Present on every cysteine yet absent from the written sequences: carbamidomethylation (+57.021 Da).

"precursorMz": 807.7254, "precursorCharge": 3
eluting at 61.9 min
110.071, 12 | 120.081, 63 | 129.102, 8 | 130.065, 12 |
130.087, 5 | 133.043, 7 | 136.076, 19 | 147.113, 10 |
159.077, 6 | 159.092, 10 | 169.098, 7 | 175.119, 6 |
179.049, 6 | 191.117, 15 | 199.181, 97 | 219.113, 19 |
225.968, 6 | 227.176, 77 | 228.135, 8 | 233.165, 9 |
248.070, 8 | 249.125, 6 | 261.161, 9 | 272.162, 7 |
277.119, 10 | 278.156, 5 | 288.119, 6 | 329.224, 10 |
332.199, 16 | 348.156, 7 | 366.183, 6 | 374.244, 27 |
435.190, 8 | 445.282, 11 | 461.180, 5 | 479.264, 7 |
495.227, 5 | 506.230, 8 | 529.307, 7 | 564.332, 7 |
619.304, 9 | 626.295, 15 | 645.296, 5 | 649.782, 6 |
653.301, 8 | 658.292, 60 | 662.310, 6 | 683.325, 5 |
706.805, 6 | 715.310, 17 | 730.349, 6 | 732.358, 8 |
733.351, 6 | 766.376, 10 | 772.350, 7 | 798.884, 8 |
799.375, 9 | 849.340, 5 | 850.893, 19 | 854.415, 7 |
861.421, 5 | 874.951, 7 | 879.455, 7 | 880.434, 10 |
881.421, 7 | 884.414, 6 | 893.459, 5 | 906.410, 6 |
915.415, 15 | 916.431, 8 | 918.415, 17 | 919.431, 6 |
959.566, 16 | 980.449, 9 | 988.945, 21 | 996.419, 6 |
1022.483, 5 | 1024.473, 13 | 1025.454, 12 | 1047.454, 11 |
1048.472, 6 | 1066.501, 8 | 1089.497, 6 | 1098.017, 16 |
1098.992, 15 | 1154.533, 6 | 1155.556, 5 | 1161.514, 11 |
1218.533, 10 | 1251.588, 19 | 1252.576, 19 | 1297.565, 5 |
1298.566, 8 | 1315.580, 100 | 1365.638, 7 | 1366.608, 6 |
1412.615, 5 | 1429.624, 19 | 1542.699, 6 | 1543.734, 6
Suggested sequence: ILFAFESALNPGNEGM(ox)GEHLMK
Certainty: possible
Could also be: ILFAFESALNPGNEGMGEHLM(ox)K (possible)
Ion assignments for the first candidate:
y1: 147.113
y2: 278.156
y8: 918.415
y9: 1047.454
y10: 1161.514
y11: 1218.533
y12: 1315.580
y12 2+: 658.292
y13: 1429.624
y13 2+: 715.310
y14: 1542.699
y16 2+: 850.893
y17 2+: 915.415
y18 2+: 988.945
y19 2+: 1024.473
y20 2+: 1098.017
y21 2+: 1154.533
b2: 227.176
b3: 374.244
b4: 445.282
b8: 879.455
y1-H2O: 129.102
y1-NH3: 130.087
y8-CH4SO: 854.415
y12-CH4SO: 1251.588
y12-H2O: 1297.565
y12-NH3: 1298.566
y12-CH4SO 2+: 626.295
y12-NH3 2+: 649.782
y13-NH3: 1412.615
y13-NH3 2+: 706.805
y17-H2O 2+: 906.410
y18-NH3 2+: 980.449
y20-NH3 2+: 1089.497
b15-NH3: 1543.734
a2: 199.181
SA internal: 159.077
FA-CO internal: 191.117
FA internal: 219.113
LN internal: 228.135
LF-CO internal: 233.165
FE-CO internal: 249.125
LF internal: 261.161
SAL internal: 272.162
FE internal: 277.119
ESA internal: 288.119
LFA internal: 332.199
AFE internal: 348.156
FAF internal: 366.183
AFES internal: 435.190
LFAF internal: 479.264
FAFE internal: 495.227
imm(H): 110.071
imm(F): 120.081

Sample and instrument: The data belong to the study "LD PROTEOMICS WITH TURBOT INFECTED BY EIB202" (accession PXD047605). The sample analysed here came from Scophthalmus maximus. The sample: material: liver lipid droplets; time: 48 hours post-injection; treatment: PBS injection (control). Digestion of the proteins employed trypsin. MS instrument: Q Exactive HF | fragmentation: HCD.